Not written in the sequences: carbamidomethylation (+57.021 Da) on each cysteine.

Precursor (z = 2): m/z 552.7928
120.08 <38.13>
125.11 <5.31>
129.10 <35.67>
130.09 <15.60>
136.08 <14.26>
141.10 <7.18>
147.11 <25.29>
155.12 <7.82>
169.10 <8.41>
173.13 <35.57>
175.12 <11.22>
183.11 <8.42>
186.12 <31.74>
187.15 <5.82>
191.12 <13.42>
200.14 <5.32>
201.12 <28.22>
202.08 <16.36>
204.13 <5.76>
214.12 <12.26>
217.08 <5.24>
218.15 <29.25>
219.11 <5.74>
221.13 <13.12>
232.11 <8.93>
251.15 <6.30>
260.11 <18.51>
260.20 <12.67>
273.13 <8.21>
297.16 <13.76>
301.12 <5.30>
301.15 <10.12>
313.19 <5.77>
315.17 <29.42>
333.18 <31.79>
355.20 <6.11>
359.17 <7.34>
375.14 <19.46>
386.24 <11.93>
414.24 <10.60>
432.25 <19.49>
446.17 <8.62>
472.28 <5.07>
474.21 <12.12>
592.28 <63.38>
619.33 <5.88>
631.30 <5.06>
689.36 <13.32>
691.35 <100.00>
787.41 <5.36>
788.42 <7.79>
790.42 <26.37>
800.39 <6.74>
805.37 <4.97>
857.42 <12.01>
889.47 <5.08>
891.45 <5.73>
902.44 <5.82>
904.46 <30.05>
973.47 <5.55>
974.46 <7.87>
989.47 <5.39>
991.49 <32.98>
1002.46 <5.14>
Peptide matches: {"LSNVVCVDAK": "firm, 99%"}
Calculated monoisotopic mass: 1103.5645 Da
Backbone bonds with an ion: 9 of 9
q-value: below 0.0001
What each peak is:
129.10: y1-H2O
130.09: y1-NH3
147.11: y1
173.13: a2
183.11: b2-H2O
186.12: NV-CO internal
200.14: y2-H2O
201.12: b2
202.08: SN internal
214.12: NV internal
218.15: y2
232.11: VC-CO internal
260.11: VC internal
297.16: b3-H2O
301.15: SNV internal
313.19: NVV internal
315.17: b3
333.18: y3
359.17: VVC internal
375.14: CVD internal
386.24: a4
414.24: b4
432.25: y4
446.17: CVDA internal
474.21: VCVD internal
592.28: y5
691.35: y6
790.42: y7
904.46: y8
974.46: y9-NH3
991.49: y9

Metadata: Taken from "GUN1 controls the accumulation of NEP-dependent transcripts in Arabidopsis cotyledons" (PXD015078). Sample from Arabidopsis thaliana. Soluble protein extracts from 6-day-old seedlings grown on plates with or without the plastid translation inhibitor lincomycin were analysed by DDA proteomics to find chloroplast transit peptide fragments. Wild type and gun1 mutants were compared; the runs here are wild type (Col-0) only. The sample: strain: Col-0; genotype: wild type; material: seedlings (cotyledons); treatment: lincomycin; time: 6 days after sowing; extract: soluble protein fraction. Proteins were digested with trypsin. Which instrument? Q Exactive.